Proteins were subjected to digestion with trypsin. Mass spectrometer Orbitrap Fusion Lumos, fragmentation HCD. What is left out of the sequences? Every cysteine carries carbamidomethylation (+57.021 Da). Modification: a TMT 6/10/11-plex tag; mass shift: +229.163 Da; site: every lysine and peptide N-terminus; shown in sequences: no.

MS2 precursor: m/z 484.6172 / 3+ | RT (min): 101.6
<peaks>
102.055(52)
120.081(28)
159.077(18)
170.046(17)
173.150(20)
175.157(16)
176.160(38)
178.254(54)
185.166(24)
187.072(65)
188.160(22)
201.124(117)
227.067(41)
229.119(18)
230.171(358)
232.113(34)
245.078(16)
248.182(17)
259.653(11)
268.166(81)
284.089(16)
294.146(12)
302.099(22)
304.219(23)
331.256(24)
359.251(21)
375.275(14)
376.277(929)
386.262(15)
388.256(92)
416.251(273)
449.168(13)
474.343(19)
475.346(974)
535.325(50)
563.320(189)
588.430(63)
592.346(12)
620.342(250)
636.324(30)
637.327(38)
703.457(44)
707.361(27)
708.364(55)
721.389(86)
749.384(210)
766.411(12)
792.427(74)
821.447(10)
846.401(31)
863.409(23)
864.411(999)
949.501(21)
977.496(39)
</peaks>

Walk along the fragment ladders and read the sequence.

Given a precursor m/z of 484.6172 and a charge of 3+, the neutral mass equals 1450.830 Da.

y ladder as read from the C-terminus, with water plus a proton (19.018) as the base:
y1 376.277: +357.259 = K(+229.16)
y2 475.346: +99.069 = V
y3 588.430: +113.084 = L/I
y4 703.457: +115.027 = D
The gap from the last y ion to the whole peptide (MH+) is 748.38, which corresponds to an unresolved gap

Start at 1.007 (a proton) and follow the b series from the N-terminus:
b1 416.251: +415.244 = W with the terminal +229.16
b2 563.320: +147.069 = F
b3 620.342: +57.022 = G
b4 749.384: +129.042 = E
b5 864.411: +115.027 = D
b6 977.496: +113.085 = L/I
Gap from the last b ion to MH+ - H2O: 456.33 = possibly K(+229.16) + V

Match = WFGEDIVK, mass (calc.) = 1450.823 Da. Note that the steps do not separate L from I.

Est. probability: 0.99
Explained peaks: {"y1": 376.28, "y2": 475.35, "y3": 588.43, "y4": 703.46, "b1": 416.25, "b2": 563.32, "b3": 620.34, "b4": 749.38, "b5": 864.41, "b6": 977.50, "y1-NH3": 359.25, "b5-H2O": 846.40, "a1": 388.26, "a2": 535.33, "a3": 592.35, "a4": 721.39, "a6": 949.50, "GE-CO internal": 159.08, "GE internal": 187.07, "DI-CO internal": 201.12, "ED-H2O internal": 227.07, "DI internal": 229.12, "ED internal": 245.08, "GED-H2O internal": 284.09, "GED internal": 302.10, "FGED internal": 449.17, "imm(E)": 102.06, "imm(F)": 120.08, "tag ion": 230.17}